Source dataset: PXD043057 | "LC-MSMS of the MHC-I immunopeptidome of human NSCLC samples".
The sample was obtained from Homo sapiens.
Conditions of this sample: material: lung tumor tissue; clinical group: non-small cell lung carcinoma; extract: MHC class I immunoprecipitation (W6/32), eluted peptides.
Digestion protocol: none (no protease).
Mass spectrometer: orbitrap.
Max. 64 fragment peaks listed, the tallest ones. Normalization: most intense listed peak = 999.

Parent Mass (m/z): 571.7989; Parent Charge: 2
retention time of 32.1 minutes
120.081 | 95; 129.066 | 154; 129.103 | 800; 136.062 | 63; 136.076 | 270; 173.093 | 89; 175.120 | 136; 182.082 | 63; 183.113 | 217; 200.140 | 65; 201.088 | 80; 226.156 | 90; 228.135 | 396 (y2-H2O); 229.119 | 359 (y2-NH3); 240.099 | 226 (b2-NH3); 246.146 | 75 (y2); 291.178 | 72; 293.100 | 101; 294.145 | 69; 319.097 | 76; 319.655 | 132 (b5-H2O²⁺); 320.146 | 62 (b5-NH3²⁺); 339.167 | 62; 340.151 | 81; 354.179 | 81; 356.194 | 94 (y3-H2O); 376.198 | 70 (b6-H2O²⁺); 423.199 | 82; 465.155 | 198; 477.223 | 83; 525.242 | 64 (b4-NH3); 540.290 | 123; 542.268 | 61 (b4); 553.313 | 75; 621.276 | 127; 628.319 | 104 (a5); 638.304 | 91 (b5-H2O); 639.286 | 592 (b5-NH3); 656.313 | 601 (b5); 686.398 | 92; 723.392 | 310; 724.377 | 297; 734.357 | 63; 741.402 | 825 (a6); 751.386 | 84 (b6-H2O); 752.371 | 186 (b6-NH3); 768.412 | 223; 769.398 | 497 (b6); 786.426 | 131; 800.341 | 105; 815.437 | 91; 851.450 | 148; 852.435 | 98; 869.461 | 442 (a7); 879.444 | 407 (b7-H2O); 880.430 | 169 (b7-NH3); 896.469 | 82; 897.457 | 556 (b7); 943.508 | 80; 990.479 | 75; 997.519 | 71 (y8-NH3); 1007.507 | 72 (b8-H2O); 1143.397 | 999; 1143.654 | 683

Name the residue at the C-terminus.
That is valine (V).

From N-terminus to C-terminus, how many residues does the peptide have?
Residues: 9.

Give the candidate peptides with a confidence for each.
#1 QQRENIQQV - 99%

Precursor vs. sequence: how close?
theoretical_mz=571.7993; error=-0.6 ppm.

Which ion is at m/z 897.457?
m/z 897.457 is due to b7, that is, the first 7 residues (QQRENIQ), charge 1+.

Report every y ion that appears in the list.
y2.